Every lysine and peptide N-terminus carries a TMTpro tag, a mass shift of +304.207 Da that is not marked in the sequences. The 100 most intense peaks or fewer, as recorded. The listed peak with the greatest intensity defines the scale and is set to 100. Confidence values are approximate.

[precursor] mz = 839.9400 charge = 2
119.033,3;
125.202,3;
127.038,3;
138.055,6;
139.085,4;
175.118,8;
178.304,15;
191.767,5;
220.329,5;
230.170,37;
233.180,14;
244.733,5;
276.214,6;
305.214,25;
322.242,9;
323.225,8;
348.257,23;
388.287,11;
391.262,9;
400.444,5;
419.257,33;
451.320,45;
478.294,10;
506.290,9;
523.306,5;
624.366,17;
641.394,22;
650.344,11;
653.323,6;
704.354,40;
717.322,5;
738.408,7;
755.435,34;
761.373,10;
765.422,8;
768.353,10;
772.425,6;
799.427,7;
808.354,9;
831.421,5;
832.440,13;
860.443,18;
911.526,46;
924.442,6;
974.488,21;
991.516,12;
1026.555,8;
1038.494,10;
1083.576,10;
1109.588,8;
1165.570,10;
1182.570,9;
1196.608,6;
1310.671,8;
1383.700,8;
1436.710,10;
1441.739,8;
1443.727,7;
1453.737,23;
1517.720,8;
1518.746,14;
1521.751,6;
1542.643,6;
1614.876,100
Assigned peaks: y1 = 451.320 | y2 = 641.394 | y3 = 755.435 | y5 = 911.526 | y6 = 1026.555 | b1 = 419.257 | b2 = 506.290 | b3 = 653.323 | b4 = 768.353 | b6 = 924.442 | b7 = 1038.494 | y2-NH3 = 624.366 | y3-NH3 = 738.408 | y7-CH4SO = 1109.588 | b4-CH4SO = 704.354 | b5-CH4SO = 761.373 | b5-NH3 = 808.354 | b6-CH4SO = 860.443 | b7-CH4SO = 974.488 | a1 = 391.262 | a2 = 478.294 | precursor-NH3++ = 831.421 | intact tag = 305.214
Suggested sequence: NSM[+15.9949]DGVNW[+3.9949]K, highly likely, 90%
Modifications: oxidation on M3 and oxidation to kynurenine on W8
Monoisotopic mass: 1677.8642 Da
Mass error: +0.8 ppm
Matched intensity: 47%
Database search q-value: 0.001
From protein: H-2 class II histocompatibility antigen gamma chain (Cd74, P04441)
Protein positions: 153-161
Protein's organism: Mus musculus
Observed mass: 1677.865 Da
Order not shown by the fragments: G5-V6

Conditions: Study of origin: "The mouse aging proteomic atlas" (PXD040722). Source organism: Mus musculus. Conditions of this sample: strain: C57BL/6J; genotype: wild type; mixed in run: ages 6, 15, 24 and 30 months. The digesting enzyme was trypsin. These spectra were measured on Orbitrap Fusion Lumos.